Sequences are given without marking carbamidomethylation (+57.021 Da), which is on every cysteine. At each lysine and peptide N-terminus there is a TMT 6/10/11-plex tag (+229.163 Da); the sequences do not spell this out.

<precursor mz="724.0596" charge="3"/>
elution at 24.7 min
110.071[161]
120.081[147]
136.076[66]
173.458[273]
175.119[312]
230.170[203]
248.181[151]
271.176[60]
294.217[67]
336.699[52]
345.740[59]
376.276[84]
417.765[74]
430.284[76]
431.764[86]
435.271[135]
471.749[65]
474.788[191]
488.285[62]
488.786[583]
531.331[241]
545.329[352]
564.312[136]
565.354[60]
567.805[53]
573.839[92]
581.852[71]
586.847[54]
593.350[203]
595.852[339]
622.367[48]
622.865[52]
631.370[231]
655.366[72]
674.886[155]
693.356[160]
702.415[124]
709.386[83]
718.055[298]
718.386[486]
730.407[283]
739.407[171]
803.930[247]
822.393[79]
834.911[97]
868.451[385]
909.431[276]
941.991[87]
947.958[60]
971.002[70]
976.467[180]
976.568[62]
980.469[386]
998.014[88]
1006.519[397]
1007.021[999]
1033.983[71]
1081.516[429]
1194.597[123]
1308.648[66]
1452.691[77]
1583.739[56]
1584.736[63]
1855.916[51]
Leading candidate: KMGSNLTASEEEFLR
Confidence: 99%
Formula: C88[13C]8H158N22[15N]2O30S | Monoisotopic mass: 2169.1505 Da | Error: +3.0 ppm | Share of listed intensity explained: 61% | Cleavages seen: 13 of 14 | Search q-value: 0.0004 | Protein match: Beta-catenin-interacting protein 1 (CTNNBIP1, Q9NSA3) | Neutral mass: 2169.157 Da | Order not fixed by the main ion series: G3-S4
Peak identities: 175.119 y1, 435.271 y3, 564.312 y4, 693.356 y5, 822.393 y6, 909.431 y7, 980.469 y8, 1081.516 y9, 1194.597 y10, 1308.648 y11, 1452.691 y13, 1583.739 y14, 294.217 b1^2, 431.764 b4^2, 976.568 b5, 488.786 b5^2, 545.329 b6^2, 595.852 b7^2, 631.370 b8^2, 674.886 b9^2, 739.407 b10^2, 803.930 b11^2, 868.451 b12^2, 941.991 b13^2, 271.176 y2-NH3, 586.847 b7-H2O^2, 622.367 b8-H2O^2, 730.407 b10-H2O^2, 718.055 p-H2O^3, 718.386 p-NH3^3, 120.081 immonium F, 230.170 whole tag, 622.865 b8-H2O^2 M+1, 1584.736 y14 M+1

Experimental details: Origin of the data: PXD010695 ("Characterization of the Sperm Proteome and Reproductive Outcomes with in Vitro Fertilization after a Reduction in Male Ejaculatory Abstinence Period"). In terms of species, the sample is from Homo sapiens. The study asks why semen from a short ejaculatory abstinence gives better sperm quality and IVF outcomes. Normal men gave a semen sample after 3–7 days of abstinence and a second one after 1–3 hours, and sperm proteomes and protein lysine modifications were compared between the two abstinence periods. Conditions of this sample: material: sperm from semen; clinical group: normal. The protease used was trypsin. Fragmentation by HCD; spectra measured on Orbitrap Fusion.